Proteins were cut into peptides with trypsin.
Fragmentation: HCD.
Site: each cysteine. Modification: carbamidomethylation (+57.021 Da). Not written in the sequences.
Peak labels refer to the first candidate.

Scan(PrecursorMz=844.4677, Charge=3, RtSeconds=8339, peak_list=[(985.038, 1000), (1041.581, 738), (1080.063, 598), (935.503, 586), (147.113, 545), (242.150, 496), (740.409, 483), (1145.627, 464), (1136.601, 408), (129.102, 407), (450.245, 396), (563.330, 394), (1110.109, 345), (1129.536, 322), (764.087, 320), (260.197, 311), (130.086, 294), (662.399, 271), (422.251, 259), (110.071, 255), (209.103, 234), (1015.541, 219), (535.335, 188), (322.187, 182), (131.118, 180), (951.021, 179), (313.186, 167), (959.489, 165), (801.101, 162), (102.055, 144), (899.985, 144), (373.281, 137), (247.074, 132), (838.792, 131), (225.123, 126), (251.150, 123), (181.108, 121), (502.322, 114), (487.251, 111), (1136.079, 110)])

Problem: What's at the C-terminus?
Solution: Lysine, i.e. K.

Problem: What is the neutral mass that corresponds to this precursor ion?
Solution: It comes to 2530.381 Da, via (m/z − 1.00728) × 3.

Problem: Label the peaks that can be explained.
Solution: [(147.113, "y1"), (260.197, "y2"), (373.281, "y3"), (502.322, "y4"), (899.985, "y15²⁺"), (935.503, "y16²⁺"), (985.038, "y17²⁺"), (1041.581, "y18²⁺"), (1110.109, "y19²⁺"), (740.409, "y19³⁺"), (1145.627, "y20²⁺"), (764.087, "y20³⁺"), (242.150, "b2"), (313.186, "b3"), (450.245, "b4"), (563.330, "b5"), (662.399, "b6"), (951.021, "b17²⁺"), (1015.541, "b18²⁺"), (1080.063, "b19²⁺"), (1136.601, "b20²⁺"), (129.102, "y1-H2O"), (130.086, "y1-NH3"), (225.123, "b2-NH3"), (422.251, "a4"), (535.335, "a5"), (838.792, "prec-NH3³⁺"), (181.108, "AH-CO internal"), (209.103, "AH internal"), (251.150, "HL internal"), (322.187, "AHL internal"), (102.055, "imm. E"), (110.071, "imm. H")]

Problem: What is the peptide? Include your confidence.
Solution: LQAHLVAQTNLLRNQAEEELIK 99%